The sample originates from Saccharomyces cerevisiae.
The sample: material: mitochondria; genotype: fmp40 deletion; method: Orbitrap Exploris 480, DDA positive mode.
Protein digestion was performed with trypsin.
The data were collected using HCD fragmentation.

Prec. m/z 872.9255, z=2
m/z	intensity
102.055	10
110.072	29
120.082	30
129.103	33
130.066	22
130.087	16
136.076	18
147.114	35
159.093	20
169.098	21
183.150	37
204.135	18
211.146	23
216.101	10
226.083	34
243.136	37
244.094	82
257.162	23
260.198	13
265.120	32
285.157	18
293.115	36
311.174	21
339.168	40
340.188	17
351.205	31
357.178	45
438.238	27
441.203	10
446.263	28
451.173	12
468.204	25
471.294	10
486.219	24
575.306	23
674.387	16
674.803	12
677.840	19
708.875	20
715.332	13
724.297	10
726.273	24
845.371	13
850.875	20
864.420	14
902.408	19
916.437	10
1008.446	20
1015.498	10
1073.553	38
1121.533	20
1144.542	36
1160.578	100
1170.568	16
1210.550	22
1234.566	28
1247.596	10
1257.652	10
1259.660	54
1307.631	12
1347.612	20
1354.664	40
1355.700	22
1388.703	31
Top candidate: AGGVLHDDENLWSFGK
Posterior probability: 0.99
Mods: none
Monoisotopic mass: 1743.8216 Da
Share of listed intensity explained: 24%
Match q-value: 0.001
Source protein: [Pyruvate dehydrogenase (acetyl-transferring)] kinase 2, mitochondrial (PKP2, P53170)
Organism: Saccharomyces cerevisiae
Stretches of unproven order: A1-V4, D7-N10
Peaks accounted for: y1 at 147.114, y2 at 204.135, y3 at 351.205, y4 at 438.238, y10 at 1210.550, y11 at 1347.612, b4 at 285.157, b10 at 1008.446, b11 at 1121.533, y1-18 at 129.103, y1-17 at 130.087, a4 at 257.162, p-17^2 at 864.420, imm. E at 102.055, imm. H at 110.072, imm. F at 120.082, imm. W at 159.093
Likely interfering peptide: ENLEVSGENVVEADLK [z=2] - b2 at 244.094, y2 at 260.198, b3 at 357.178, y4 at 446.263, y5 at 575.306, y10 at 1073.553, b11 at 1170.568, y12 at 1259.660, y13 at 1388.703